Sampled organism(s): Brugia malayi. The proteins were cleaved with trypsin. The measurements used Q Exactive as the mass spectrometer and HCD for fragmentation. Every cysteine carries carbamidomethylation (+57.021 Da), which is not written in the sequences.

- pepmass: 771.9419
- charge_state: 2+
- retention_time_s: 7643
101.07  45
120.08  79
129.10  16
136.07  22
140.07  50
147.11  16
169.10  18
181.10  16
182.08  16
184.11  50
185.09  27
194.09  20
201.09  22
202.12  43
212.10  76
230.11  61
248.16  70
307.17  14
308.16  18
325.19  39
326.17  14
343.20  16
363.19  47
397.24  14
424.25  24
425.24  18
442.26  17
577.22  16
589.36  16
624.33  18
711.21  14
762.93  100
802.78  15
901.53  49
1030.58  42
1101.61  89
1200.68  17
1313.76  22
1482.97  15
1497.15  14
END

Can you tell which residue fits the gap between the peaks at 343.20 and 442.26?
The difference is 99.06, which corresponds to valine (V), residue mass 99.07.

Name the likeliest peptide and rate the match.
QTLVAELQALLDTK
Chance of being right: 99%

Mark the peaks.
  762.93 p-H2O++
  1101.61 y10
  212.10 b2-H2O
  248.16 y2
  230.11 b2
  901.53 y8
  363.19 y3
  101.07 a1
  202.12 a2
  1030.58 y9
  325.19 b3-H2O
  424.25 b4-H2O
  1313.76 y12
  201.09 int. AE
  425.24 b4-NH3
  624.33 b6-H2O
  442.26 b4
  1200.68 y11
  147.11 y1
  129.10 y1-H2O
  343.20 b3
  589.36 y5
  326.17 b3-NH3

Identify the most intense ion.
The identity of the m/z 762.93 peak is p-H2O++: the whole peptide after loss of water.

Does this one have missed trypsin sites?
It has none.